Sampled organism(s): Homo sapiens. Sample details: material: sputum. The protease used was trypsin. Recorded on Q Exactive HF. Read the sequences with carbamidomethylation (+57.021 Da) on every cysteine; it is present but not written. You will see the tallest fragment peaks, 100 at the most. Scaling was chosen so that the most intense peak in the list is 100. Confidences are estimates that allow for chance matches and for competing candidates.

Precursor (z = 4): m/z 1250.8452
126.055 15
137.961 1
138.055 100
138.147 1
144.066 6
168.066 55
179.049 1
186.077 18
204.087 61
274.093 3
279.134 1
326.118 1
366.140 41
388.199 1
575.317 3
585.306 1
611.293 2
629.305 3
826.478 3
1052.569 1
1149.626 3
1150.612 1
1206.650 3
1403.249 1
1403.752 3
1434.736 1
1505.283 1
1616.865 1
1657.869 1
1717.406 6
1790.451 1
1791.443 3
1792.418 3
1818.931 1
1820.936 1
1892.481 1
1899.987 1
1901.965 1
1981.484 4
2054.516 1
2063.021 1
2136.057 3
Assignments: no ion series assigned
Match: unassigned
Neutral mass: 4999.352 Da